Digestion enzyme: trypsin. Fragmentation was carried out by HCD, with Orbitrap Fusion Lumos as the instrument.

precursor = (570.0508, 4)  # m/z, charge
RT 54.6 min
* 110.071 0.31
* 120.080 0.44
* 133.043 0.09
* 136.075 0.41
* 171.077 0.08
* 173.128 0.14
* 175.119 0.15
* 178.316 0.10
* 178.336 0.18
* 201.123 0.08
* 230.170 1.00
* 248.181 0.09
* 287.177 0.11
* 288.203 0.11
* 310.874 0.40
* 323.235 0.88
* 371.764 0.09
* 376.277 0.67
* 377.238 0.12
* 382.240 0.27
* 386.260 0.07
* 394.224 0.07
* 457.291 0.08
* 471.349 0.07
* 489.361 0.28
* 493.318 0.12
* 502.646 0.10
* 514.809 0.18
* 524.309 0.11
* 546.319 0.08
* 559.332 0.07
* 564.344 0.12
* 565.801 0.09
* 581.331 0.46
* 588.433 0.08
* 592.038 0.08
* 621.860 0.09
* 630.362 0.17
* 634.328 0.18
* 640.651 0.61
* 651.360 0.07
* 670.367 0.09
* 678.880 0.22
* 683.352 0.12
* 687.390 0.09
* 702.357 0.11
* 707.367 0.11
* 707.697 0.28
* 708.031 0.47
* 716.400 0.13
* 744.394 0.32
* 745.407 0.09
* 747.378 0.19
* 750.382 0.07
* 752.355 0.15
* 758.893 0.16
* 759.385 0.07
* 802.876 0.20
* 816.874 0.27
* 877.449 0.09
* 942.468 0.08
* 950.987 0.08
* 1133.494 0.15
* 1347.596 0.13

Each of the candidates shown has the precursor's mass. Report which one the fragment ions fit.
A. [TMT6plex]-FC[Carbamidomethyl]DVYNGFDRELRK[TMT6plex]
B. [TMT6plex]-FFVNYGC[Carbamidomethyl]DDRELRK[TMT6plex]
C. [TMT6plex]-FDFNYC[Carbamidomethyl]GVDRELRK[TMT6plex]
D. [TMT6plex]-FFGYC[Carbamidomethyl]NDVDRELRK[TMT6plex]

Option D. b and y ions with a match: 9 for A, 11 for B, 11 for C and 17 for D.

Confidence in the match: 98%
Peak identities:
  376.277 y1
  323.235 y3++
  310.874 y5+++
  382.240 y7+++
  630.362 y8++
  687.390 y9++
  877.449 y12++
  950.987 y13++
  634.328 y13+++
  377.238 b1
  524.309 b2
  581.331 b3
  744.394 b4
  1133.494 b7
  1347.596 b9
  752.355 b10++
  816.874 b11++
  457.291 y5-NH3++
  514.809 y6-NH3++
  564.344 y7-NH3++
  621.860 y8-NH3++
  678.880 y9-NH3++
  758.893 y10-NH3++
  942.468 b13-H2O++
  716.400 a4
  565.801 parent-NH3++++
  120.080 imm. F
  133.043 imm. C(cam)
  136.075 imm. Y
  230.170 tag ion